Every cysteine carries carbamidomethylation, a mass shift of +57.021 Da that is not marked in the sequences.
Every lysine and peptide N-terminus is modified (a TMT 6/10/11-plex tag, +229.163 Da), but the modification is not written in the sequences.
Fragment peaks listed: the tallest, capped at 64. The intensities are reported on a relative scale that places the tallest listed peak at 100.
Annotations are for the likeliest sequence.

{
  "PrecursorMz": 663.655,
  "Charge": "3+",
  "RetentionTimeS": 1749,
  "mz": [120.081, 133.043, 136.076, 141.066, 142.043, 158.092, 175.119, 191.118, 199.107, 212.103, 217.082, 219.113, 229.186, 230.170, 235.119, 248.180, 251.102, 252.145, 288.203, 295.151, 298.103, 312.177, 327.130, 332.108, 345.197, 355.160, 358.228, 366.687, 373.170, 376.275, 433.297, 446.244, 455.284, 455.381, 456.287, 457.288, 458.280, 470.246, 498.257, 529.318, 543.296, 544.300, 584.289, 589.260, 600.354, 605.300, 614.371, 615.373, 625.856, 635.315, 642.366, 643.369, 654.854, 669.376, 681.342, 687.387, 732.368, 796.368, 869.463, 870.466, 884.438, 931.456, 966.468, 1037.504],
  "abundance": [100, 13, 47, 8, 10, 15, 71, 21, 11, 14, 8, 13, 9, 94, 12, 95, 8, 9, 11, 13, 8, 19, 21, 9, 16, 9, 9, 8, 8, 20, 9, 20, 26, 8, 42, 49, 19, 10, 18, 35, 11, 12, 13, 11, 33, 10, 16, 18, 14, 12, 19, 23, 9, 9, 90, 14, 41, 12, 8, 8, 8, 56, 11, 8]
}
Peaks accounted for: y1 175.119, y4 470.246, y5 584.289, y6 681.342, y7 796.368, b1 345.197, b2 458.280, b3 529.318, b4 600.354, b5 687.387, b7 931.456, y1-NH3 158.092, b5-H2O 669.376, DPN internal 327.130, SED internal 332.108, imm. Y 136.076, intact tag 230.170
Assignment: DLAASEDYVDPNGHTR (0.95)
Monoisotopic mass: 1987.9438 Da; Explained intensity: 40%; Bond coverage: 11 of 15; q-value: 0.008; Observed mass: 1987.943 Da; Order not shown by the fragments: E6-D7, Y8-V9, G13-T15

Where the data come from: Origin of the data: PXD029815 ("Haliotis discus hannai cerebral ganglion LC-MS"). The sample is from Haliotis discus hannai. Recorded for this sample: run type: fraction series; material: cerebral ganglion; time of day: 00:00 (group D) and 12:00 (group L) mixed in TMT set. Digest: trypsin. Instrument = LTQ FT; fragmentation = HCD.